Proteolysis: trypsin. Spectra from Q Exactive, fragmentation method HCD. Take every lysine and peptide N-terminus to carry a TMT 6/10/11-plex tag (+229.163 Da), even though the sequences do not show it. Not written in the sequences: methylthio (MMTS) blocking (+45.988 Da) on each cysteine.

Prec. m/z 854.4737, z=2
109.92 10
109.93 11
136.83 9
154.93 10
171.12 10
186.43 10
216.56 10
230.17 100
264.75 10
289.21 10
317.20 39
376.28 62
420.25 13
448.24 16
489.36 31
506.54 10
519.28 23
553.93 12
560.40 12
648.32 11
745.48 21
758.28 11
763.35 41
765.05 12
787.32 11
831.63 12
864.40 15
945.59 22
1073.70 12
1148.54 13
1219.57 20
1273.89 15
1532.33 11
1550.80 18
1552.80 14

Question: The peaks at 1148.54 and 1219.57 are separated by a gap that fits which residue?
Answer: The interval measures 71.03 and matches alanine (A), residue mass 71.04.

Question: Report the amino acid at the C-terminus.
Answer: K, that is, lysine.

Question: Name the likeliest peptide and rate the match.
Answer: SMAEDTVNAAIK (0.99)

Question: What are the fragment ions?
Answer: 230.17 cleaved tag; 289.21 a1; 317.20 b1; 376.28 y1; 420.25 a2; 448.24 b2; 489.36 y2; 519.28 b3; 560.40 y3; 648.32 b4; 745.48 y5; 763.35 b5; 864.40 b6; 945.59 y7; 1148.54 b9; 1219.57 b10

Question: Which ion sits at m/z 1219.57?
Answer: The m/z 1219.57 peak is b10, meaning the first 10 residues (SMAEDTVNAA), charge 1+.

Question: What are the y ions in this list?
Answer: y1, y2, y3, y5 and y7.

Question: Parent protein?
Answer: Glycerol-3-phosphate dehydrogenase (GPD2, A0A5F9D6B6), residues 542 to 553.